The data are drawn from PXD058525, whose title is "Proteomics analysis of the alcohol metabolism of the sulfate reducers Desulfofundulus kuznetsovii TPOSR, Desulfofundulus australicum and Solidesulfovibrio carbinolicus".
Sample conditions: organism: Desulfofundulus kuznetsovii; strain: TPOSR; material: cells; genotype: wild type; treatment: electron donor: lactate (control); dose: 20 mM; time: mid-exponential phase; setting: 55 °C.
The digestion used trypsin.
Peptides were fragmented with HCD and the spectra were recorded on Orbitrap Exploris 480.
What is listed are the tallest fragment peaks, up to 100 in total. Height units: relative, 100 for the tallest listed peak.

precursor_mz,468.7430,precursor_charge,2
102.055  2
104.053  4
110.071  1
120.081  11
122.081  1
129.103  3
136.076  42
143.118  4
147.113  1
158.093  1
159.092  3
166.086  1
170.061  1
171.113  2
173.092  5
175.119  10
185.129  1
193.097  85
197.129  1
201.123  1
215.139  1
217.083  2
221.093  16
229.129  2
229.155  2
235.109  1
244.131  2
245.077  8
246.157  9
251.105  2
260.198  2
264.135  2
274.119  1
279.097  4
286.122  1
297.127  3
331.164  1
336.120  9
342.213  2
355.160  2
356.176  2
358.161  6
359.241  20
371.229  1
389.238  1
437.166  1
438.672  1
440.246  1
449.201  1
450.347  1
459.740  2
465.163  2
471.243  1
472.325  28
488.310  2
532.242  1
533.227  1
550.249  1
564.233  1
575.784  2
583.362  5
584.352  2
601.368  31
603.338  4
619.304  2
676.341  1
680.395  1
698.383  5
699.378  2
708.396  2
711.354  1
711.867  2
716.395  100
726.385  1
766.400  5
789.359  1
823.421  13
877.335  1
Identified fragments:
* 102.055 = immonium E
* 136.076 = immonium Y
* 158.093 = y1-NH3
* 175.119 = y1
* 185.129 = int. LA
* 193.097 = a2
* 217.083 = int. DE-CO
* 221.093 = b2
* 229.129 = y2-NH3
* 245.077 = int. DE
* 246.157 = y2
* 251.105 = int. YD-CO
* 279.097 = int. YD
* 336.120 = b3
* 342.213 = y3-NH3
* 358.161 = int. DEL
* 359.241 = y3
* 437.166 = a4
* 459.740 = p-H2O^2
* 465.163 = b4
* 471.243 = int. DELL
* 472.325 = y4
* 583.362 = y5-H2O
* 601.368 = y5
* 698.383 = y6-H2O
* 716.395 = y6
Peptide matches:
  GYDELLAR | 0.90
  GYDEILAR | 0.10
These differ only by I and L, which have the same mass.
Modifications: none | Elemental formula: C41H65N11O14 | Share of listed intensity explained: 77% | Cleavages seen: 6 of 7 | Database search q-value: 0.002 | Peptide ends: one end was not made by the enzyme | Stretches of unproven order: G1-Y2